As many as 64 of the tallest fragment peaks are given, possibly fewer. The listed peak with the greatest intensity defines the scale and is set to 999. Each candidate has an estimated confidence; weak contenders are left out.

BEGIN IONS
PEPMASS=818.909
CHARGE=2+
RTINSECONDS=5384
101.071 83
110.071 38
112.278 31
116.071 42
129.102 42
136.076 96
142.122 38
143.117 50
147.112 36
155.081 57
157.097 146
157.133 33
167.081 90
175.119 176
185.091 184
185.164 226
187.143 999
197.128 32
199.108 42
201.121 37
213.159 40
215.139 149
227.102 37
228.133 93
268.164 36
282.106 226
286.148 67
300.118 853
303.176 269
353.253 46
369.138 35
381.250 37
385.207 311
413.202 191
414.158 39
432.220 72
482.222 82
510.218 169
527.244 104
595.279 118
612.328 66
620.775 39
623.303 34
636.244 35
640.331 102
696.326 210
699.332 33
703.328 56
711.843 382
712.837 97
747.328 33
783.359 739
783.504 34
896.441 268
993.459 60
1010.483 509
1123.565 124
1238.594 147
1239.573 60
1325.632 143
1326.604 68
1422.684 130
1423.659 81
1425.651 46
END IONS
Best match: TIPSDINLSTYEQR - very strong, 99%
Mods: none; Elemental formula: C70H113N19O26; Monoisotopic mass: 1635.8104 Da; Matched intensity: 77%; Neutral mass: 1635.803 Da; Residues whose order the peaks leave open: T1-I2
Assigned peaks:
y1: 175.119
y2: 303.176
y3: 432.220
y4: 595.279
y5: 696.326
y6: 783.359
y7: 896.441
y8: 1010.483
y9: 1123.565
y10: 1238.594
y11: 1325.632
y12: 1422.684
y12^2: 711.843
b2: 215.139
y2-NH3: 286.148
y8-NH3: 993.459
y12-NH3^2: 703.328
b2-H2O: 197.128
a2: 187.143
int PS-CO: 157.097
int PS-H2O: 167.081
int PS: 185.091
int LS: 201.121
int IN: 228.133
int PSD-H2O: 282.106
int PSD: 300.118
int IPSD: 413.202
int PSDIN: 527.244
int PSDINL: 640.331
imm Q: 101.071
imm Y: 136.076

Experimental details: Protease for the digest: trypsin. Run on Q Exactive, fragmented with HCD.